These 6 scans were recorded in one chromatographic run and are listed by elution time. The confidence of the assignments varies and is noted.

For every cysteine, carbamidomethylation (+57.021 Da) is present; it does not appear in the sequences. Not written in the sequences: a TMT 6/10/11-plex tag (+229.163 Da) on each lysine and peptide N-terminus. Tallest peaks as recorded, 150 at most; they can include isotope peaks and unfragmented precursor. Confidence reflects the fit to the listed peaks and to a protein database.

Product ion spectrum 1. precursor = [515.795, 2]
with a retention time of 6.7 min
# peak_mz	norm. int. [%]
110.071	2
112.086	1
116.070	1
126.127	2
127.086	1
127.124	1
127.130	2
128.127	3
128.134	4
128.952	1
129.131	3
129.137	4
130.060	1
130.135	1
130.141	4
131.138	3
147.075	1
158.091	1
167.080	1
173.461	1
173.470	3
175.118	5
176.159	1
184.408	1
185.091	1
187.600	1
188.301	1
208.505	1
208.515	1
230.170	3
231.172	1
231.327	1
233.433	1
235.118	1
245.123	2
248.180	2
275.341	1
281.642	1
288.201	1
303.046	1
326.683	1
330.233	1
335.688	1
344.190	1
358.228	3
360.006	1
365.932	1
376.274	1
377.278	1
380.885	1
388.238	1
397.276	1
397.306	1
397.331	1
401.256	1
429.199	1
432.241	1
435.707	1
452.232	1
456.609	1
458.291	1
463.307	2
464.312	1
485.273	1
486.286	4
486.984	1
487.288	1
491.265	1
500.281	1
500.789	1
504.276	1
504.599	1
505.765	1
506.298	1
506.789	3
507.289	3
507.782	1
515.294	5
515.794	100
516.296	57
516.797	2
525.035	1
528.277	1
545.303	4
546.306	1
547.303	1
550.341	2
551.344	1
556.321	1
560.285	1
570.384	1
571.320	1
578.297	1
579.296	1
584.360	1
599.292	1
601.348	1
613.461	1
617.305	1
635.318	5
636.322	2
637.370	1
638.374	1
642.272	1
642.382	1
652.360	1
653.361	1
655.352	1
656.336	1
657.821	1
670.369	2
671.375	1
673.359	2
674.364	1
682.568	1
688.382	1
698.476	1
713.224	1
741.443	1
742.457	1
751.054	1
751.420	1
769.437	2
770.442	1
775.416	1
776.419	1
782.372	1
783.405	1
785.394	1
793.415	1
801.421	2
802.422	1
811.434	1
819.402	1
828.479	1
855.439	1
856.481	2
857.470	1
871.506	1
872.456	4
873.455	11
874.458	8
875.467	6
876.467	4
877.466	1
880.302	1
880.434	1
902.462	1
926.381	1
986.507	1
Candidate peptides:
* QQPSVSR [65%]
* another sequence or form [35%]
Peak identities: 175.118 y1; 545.303 y5; 673.359 y6; 358.228 b1; 486.286 b2; 670.369 b4; 769.437 b5; 158.091 y1-NH3; 245.123 y2-NH3; 344.190 y3-NH3; 528.277 y5-NH3; 655.352 y6-H2O; 656.336 y6-NH3; 652.360 b4-H2O; 751.420 b5-H2O; 330.233 a1; 458.291 a2; 741.443 a5; 506.789 prec-H2O 2+; 515.794 prec 2+; 112.086 Imm-R-NH3; 230.170 intact tag; 126.127 reporter ion; 127.124 reporter ion; 127.130 reporter ion; 128.127 reporter ion; 128.134 reporter ion; 129.131 reporter ion; 129.137 reporter ion; 130.135 reporter ion; 130.141 reporter ion; 131.138 reporter ion; 231.172 intact tag 13C; 487.288 b2 13C; 507.289 prec-H2O 2+ 13C; 516.296 prec 2+ 13C; 516.797 prec 2+ 13C2; 546.306 y5 13C; 653.361 b4-H2O 13C; 671.375 b4 13C; 674.364 y6 13C; 770.442 b5 13C

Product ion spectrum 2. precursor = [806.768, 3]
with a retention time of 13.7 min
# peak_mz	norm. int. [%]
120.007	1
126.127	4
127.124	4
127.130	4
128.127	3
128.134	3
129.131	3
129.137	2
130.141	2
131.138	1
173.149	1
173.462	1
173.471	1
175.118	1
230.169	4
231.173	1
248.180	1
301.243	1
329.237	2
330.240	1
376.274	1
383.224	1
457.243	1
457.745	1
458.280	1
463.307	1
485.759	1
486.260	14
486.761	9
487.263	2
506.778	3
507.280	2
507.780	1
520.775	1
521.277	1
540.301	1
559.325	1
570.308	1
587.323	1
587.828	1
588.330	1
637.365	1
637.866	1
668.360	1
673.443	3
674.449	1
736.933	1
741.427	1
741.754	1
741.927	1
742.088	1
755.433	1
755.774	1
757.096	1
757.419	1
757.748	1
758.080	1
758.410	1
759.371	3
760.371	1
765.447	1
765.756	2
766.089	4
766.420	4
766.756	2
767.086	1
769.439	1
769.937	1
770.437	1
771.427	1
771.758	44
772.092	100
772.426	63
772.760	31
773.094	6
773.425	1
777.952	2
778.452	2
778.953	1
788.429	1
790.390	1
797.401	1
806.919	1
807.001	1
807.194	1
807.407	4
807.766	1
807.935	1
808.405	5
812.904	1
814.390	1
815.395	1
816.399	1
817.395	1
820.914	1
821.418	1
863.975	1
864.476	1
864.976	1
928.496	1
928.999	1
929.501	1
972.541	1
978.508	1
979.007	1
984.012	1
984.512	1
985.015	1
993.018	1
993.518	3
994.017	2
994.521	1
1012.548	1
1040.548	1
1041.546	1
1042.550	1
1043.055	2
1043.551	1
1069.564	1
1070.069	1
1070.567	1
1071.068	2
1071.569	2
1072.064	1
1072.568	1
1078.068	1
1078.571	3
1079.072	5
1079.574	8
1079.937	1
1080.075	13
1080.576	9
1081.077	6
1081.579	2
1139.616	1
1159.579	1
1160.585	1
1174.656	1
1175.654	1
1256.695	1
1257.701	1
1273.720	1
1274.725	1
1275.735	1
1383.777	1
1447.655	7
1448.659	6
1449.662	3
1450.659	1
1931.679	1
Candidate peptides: no reliable match

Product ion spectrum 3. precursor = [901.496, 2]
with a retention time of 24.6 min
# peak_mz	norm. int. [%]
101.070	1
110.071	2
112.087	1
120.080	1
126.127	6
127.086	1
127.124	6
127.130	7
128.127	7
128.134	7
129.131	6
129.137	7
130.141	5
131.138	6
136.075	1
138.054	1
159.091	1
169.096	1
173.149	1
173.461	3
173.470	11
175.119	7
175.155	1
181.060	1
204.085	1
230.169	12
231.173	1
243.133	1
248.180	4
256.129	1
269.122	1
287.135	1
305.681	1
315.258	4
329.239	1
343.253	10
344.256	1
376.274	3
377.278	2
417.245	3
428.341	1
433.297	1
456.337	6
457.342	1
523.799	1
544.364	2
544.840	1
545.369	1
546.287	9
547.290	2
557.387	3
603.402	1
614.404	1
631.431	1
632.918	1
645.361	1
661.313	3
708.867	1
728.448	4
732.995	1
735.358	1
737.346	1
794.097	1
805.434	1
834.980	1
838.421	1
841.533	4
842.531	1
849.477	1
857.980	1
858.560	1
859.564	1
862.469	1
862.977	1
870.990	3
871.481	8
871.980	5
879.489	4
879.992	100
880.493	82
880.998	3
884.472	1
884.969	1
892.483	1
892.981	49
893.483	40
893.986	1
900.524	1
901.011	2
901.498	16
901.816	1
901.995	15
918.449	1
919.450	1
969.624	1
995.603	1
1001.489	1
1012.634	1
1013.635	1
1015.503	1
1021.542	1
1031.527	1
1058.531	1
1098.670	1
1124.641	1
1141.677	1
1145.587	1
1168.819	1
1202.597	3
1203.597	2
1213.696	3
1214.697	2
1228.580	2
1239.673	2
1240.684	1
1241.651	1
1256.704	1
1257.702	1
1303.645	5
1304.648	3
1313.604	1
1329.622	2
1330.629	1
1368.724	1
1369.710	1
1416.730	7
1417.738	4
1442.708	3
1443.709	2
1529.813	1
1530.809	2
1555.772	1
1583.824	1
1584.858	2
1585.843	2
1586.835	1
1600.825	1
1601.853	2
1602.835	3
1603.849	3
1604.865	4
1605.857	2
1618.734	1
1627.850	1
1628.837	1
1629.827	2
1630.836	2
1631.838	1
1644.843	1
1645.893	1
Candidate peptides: no reliable match

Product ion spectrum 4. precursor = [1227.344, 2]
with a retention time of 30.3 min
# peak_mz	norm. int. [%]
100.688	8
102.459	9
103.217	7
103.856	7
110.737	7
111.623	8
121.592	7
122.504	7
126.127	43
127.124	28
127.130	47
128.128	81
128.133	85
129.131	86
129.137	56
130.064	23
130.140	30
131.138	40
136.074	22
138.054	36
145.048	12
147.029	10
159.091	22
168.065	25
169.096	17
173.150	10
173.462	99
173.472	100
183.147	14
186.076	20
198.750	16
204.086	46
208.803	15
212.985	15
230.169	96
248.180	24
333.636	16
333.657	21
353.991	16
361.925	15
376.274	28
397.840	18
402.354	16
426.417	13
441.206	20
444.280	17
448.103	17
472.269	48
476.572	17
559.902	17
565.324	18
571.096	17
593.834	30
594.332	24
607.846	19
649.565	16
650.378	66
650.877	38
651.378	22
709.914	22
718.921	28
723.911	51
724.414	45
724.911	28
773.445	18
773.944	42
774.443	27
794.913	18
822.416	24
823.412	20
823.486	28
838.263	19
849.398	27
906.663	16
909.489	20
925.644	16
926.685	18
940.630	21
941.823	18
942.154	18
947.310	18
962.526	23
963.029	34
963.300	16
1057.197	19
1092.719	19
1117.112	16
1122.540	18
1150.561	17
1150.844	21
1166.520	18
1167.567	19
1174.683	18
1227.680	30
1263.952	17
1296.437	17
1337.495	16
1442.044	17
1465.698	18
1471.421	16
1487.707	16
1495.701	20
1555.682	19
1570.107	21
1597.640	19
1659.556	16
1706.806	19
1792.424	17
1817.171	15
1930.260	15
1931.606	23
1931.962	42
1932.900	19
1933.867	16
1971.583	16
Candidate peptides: unknown

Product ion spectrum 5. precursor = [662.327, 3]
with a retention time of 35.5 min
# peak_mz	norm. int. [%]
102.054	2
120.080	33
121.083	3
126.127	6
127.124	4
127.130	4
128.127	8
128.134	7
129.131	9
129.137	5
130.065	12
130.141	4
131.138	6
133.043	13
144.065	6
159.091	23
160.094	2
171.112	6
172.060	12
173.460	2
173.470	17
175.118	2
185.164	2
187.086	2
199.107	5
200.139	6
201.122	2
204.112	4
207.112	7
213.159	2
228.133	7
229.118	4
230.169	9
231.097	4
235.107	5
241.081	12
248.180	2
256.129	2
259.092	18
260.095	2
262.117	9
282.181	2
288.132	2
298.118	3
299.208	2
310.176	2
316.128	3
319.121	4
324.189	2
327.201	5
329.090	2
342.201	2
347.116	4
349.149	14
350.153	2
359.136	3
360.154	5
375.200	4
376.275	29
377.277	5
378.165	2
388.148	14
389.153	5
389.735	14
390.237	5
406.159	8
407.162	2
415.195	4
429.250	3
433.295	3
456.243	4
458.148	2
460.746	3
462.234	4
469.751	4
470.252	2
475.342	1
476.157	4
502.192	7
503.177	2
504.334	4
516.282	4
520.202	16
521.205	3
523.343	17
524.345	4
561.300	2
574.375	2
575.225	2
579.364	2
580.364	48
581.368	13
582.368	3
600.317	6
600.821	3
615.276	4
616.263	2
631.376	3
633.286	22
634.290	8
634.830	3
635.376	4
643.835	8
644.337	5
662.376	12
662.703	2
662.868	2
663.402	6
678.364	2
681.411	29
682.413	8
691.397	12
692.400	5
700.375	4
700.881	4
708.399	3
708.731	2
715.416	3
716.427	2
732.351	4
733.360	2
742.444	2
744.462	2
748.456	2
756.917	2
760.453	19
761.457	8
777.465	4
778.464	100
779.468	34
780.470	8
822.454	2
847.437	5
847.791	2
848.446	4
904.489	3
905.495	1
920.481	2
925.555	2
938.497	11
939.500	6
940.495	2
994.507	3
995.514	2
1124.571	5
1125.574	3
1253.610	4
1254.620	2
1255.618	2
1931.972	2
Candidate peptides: not identified

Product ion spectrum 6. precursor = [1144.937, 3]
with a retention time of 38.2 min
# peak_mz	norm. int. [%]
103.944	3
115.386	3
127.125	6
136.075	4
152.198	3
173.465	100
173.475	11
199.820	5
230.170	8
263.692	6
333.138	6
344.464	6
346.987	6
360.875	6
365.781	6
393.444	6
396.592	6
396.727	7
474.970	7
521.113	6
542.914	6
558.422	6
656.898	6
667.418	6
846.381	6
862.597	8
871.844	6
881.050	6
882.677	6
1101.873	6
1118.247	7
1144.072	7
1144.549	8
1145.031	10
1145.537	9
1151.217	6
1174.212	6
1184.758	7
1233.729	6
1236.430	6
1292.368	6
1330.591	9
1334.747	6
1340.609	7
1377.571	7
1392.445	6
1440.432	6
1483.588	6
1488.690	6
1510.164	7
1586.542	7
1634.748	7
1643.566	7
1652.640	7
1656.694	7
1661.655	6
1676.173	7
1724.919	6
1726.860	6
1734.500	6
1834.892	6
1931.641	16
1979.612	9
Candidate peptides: unknown

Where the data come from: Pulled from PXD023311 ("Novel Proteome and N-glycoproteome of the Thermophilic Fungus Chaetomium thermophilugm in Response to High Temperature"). The sample was sourced from Thermochaetoides thermophila. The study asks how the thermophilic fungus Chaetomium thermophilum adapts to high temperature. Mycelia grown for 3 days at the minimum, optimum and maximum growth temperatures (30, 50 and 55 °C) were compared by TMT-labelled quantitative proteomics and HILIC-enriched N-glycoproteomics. Recorded for this sample: strain: CGMCC 3.17990; material: mycelium; medium: CCM medium; time: 3 days growth; temperature: 30, 50 and 55 °C mixed in one TMT set; fraction: 3. The peptides come from proteins digested with trypsin. Fragmentation by HCD; spectra measured on Q Exactive Plus.